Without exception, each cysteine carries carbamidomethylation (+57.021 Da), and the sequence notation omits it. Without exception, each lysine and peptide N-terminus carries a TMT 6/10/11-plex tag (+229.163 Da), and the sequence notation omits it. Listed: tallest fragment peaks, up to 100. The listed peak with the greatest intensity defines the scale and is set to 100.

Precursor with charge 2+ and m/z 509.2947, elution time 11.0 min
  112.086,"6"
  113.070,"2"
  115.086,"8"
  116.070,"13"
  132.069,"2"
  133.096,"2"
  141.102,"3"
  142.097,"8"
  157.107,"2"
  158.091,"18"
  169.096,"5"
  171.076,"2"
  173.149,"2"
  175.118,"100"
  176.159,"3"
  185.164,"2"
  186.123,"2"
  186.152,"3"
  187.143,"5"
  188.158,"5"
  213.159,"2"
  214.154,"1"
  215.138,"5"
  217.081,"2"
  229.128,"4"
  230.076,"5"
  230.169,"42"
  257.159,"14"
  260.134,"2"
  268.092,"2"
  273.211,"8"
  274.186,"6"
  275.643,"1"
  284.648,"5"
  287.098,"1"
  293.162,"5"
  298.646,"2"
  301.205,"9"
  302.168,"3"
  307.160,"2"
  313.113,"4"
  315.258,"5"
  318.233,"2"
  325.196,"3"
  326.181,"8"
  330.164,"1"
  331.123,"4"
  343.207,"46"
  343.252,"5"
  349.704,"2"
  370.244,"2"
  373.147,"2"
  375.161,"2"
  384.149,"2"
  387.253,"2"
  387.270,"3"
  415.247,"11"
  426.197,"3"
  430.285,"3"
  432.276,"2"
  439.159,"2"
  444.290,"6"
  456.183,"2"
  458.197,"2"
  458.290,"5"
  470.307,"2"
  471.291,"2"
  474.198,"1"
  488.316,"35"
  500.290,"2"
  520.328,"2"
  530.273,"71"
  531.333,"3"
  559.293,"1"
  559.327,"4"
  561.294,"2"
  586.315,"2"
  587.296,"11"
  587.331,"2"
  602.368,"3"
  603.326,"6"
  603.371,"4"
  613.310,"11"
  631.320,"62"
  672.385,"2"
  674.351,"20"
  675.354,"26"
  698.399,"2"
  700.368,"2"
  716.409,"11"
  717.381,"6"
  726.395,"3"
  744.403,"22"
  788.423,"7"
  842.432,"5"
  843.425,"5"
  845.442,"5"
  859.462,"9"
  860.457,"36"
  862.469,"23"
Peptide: ANDTIVR, 50%; or ANDTLVR, 50%
The sequence fits with Ile and with Leu.
Peaks accounted for (top candidate): 112.086 (imm(R-NH3)) | 157.107 (y_1-H2O+) | 158.091 (y_1-NH3+) | 175.118 (y_1+) | 185.164 (int IV-CO) | 187.143 (int TI-CO) | 213.159 (int IV) | 215.138 (int TI) | 217.081 (int DT) | 230.076 (int ND) | 230.169 (intact tag) | 257.159 (y_2-NH3+) | 273.211 (a_1+) | 274.186 (y_2+) | 301.205 (b_1+) | 313.113 (int NDT-H2O) | 330.164 (int DTI) | 331.123 (int NDT) | 370.244 (y_3-NH3+) | 387.253 (a_2+) | 387.270 (y_3+) | 415.247 (b_2+) | 470.307 (y_4-H2O+) | 471.291 (y_4-NH3+) | 488.316 (y_4+) | 500.290 (parent-H2O++) | 530.273 (b_3+) | 586.315 (y_5-NH3+) | 603.326 (a_4+) | 613.310 (b_4-H2O+) | 631.320 (b_4+) | 716.409 (a_5+) | 717.381 (y_6+) | 726.395 (b_5-H2O+) | 744.403 (b_5+)

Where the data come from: The digesting enzyme was trypsin. The fragmentation method was HCD.